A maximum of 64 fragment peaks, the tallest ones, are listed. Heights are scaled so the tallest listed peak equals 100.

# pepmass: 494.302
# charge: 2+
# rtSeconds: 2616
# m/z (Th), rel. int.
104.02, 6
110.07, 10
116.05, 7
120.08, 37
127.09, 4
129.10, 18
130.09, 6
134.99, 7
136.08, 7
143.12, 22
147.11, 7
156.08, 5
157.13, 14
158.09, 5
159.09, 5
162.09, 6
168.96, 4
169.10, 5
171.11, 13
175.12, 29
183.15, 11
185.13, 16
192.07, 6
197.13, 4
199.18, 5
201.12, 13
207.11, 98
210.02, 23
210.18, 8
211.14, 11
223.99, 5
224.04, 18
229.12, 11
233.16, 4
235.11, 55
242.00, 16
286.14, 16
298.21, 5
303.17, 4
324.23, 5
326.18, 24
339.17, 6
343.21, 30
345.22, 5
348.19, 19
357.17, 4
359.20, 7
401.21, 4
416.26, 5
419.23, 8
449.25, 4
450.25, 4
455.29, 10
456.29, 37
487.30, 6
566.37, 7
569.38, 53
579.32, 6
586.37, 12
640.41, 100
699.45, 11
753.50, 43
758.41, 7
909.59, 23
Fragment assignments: y1 +R (175.12) | y3 +PA (343.21) | y4 +I (456.29) | y5 +I (569.38) | y6 +A (640.41) | y7 +I (753.50) | b2 +SF (235.11) | b3 +I (348.19) | b4 +A (419.23) | y1-NH3 (158.09) | y3-NH3 (326.18) | b4-H2O (401.21) | a2 (207.11) | internal IA-CO (157.13) | internal PA (169.10) | internal IP-CO (183.15) | internal IA (185.13) | internal IP (211.14) | internal IAI (298.21) | internal IIP (324.23) | immonium F (120.08)
Putative peptide: SFIAIIPAR
ID confidence: near certain
Next best: none found
Modifications: none
Elemental formula: C47H78N12O11
Calculated mass: 986.5913 Da
Bonds covered: 6 of 8
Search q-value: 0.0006
Observed mass: 986.589 Da

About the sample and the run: The proteins underwent trypsin digestion. Which instrument? Q Exactive HF.